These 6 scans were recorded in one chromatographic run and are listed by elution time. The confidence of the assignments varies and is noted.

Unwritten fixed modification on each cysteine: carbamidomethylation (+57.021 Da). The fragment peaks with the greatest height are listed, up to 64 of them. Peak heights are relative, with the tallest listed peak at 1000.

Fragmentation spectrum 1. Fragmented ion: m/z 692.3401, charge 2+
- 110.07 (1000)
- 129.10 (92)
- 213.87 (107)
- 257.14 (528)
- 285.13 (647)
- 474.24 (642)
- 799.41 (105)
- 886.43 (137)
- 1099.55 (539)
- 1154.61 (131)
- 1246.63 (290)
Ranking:
1. HFGGVSPIN[+0.9840]GQNR, probability 90%
Elemental formula: C59H90N20O19; Precursor mass error: -2.5 ppm; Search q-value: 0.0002; Neutral mass: 1382.666 Da
Marked peaks: 110.07 immonium H | 257.14 a2 | 285.13 b2 | 474.24 y4 | 799.41 y7 | 886.43 y8 | 1099.55 y11 | 1246.63 y12

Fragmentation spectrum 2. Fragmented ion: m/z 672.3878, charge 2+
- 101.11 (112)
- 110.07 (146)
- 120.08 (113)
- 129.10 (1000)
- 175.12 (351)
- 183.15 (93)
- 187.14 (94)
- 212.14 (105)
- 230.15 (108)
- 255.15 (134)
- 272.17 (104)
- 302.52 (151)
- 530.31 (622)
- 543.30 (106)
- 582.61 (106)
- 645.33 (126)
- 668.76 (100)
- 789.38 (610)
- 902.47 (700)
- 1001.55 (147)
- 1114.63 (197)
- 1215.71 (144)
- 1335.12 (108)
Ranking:
1. KTLVLGSN[+0.9840]GQLGR, probability 98%
Elemental formula: C57H102N18O19; Precursor mass error: +3.1 ppm; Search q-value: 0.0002; Neutral mass: 1342.761 Da
Marked peaks: 101.11 a1 | 175.12 y1 | 212.14 b2-H2O | 230.15 b2 | 530.31 y5 | 645.33 y6 | 789.38 y8 | 902.47 y9 | 1001.55 y10 | 1114.63 y11

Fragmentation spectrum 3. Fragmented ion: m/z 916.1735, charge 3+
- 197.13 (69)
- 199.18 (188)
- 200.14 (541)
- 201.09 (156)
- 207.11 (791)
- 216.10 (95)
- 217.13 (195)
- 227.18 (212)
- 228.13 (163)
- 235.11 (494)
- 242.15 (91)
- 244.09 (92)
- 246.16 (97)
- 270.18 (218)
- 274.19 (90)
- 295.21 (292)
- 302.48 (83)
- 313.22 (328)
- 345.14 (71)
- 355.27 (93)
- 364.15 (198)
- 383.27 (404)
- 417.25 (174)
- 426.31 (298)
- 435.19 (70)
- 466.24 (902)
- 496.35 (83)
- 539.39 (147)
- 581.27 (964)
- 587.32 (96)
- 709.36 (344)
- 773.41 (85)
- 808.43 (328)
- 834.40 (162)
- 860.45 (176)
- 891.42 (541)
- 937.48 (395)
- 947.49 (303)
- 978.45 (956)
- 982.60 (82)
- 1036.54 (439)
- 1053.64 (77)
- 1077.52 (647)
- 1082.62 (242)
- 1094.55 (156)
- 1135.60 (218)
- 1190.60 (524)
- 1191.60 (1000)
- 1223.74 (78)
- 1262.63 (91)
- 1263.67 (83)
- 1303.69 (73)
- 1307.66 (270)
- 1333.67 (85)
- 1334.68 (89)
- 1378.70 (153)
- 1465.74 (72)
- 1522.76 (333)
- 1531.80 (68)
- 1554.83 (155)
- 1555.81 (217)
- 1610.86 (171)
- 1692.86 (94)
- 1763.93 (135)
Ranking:
1. AKLILTNEVAGLGSAGDVVEVKN[+0.9840]GYAR selected as M+1, probability 90%
Elemental formula: C120H201N33O40; Protein match: 50S ribosomal protein L9 (rplI, A0ACD4B6M7); Neutral mass: 2745.499 Da (M+1 peak)
Marked peaks: 199.18 internal-LI-CO | 200.14 b2 | 207.11 internal-YA-CO | 216.10 internal-TN | 227.18 internal-LI | 228.13 internal-VAG | 235.11 internal-YA | 242.15 internal-AGL | 244.09 internal-NE | 246.16 y2 | 295.21 b3-H2O | 313.22 b3 | 345.14 internal-TNE | 355.27 internal-KLI | 426.31 b4 | 466.24 y4 | 539.39 b5 | 581.27 y5 | 709.36 y6 | 808.43 y7 | 937.48 y8 | 982.60 b9 | 1036.54 y9 | 1053.64 b10 | 1135.60 y10 | 1223.74 b12 | 1307.66 y12 | 1378.70 y13 | 1465.74 y14 | 1522.76 y15 | 1610.86 b17 | 1692.86 y17

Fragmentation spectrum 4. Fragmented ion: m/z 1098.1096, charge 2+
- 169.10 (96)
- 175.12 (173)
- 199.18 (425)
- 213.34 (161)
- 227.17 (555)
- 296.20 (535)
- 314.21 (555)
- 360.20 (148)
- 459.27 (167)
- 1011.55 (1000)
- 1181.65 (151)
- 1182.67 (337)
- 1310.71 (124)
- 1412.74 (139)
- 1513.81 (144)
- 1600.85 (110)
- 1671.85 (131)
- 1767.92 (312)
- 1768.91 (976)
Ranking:
1. LISLPASTTEGLPENLVVANR selected as M+1, probability 90%
Elemental formula: C96H164N26O32; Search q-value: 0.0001; Neutral mass: 2194.205 Da (M+1 peak)
Marked peaks: 169.10 internal-PA | 175.12 y1 | 199.18 a2 | 227.17 b2 | 296.20 b3-H2O | 314.21 b3 | 360.20 y3 | 459.27 y4 | 1011.55 y9 | 1181.65 y11 | 1182.67 y11+i | 1310.71 y12 | 1767.92 y17 | 1768.91 y17+i

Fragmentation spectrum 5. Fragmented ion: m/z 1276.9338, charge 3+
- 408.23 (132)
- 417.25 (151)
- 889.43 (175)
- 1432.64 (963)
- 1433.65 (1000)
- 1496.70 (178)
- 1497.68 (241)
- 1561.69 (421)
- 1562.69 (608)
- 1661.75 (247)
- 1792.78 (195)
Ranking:
1. LIDYGFHAPTM[+15.9949]SFPVAGTLMVEPTESEDLDEIER selected as M+3, probability 55%
Neutral mass: 3827.780 Da (M+3 peak)
Marked peaks: 417.25 y3 | 889.43 y7 | 1432.64 y12 | 1433.65 y12+i | 1496.70 b13 | 1561.69 y13 | 1562.69 y13+i

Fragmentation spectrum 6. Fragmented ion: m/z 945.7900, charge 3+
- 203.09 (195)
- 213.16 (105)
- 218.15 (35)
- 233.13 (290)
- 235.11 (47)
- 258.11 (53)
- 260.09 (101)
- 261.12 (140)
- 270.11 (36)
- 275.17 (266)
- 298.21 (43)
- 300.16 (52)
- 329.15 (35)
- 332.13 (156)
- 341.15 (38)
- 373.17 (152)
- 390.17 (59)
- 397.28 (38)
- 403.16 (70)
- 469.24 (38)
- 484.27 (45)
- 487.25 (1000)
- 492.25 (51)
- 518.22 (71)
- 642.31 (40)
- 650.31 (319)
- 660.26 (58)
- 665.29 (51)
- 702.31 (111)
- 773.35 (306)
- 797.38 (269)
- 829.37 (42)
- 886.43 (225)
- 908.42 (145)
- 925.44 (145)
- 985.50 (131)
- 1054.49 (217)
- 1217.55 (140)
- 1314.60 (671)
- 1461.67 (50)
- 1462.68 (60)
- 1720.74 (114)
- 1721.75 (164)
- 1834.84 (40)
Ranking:
1. AMEAADALLVLGSDFP[+15.9949]YEQFYPDGAK selected as M+1, probability 90%
Elemental formula: C129H188N28O42S; Neutral mass: 2834.348 Da (M+1 peak)
Marked peaks: 203.09 b2 | 213.16 internal-LV | 218.15 y2 | 233.13 internal-FP[+15.9949]-CO | 258.11 internal-EQ | 260.09 internal-GSD | 261.12 internal-FP[+15.9949] | 270.11 internal-PDG | 275.17 y3 | 298.21 internal-ALL | 300.16 internal-DAL | 329.15 internal-AADA | 332.13 b3 | 341.15 internal-PDGA | 373.17 y4-NH3 | 397.28 internal-ALLV | 403.16 b4 | 469.24 y5-H2O | 487.25 y5 | 650.31 y6 | 660.26 b7 | 773.35 b8 | 797.38 y7 | 886.43 b9 | 908.42 y8-NH3 | 925.44 y8 | 985.50 b10 | 1054.49 y9 | 1217.55 y10

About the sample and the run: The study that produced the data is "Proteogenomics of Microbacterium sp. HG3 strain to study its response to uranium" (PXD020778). Species: Microbacterium sp. Digestion protease: trypsin. Measurements were performed with Q Exactive HF as the instrument.